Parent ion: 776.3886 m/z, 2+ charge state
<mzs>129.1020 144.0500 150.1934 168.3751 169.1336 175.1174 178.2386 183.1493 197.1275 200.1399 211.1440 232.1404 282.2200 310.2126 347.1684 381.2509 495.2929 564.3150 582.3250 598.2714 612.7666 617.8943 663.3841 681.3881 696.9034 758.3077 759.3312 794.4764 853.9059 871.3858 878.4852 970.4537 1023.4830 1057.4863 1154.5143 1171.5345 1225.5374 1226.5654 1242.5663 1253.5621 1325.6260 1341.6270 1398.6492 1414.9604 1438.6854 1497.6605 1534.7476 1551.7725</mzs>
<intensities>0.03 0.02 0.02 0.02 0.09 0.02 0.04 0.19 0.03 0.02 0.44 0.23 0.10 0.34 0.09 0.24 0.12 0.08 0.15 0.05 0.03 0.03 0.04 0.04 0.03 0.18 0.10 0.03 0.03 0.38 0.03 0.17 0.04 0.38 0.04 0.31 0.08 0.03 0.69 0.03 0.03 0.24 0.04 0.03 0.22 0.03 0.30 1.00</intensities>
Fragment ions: none made
ID: no confident match

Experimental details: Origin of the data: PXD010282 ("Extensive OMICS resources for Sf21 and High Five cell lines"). Species listed for the study: Spodoptera frugiperda and Trichoplusia ni. Sample conditions: strain: High Five; material: cells; extract: tryptic peptides, high pH reversed-phase prefractionated; method: MaxQuant Andromeda peak list, HCD FTMS. Digestion protease: trypsin. Processing: isotope clusters collapsed and converted to charge 1; other peaks left as measured.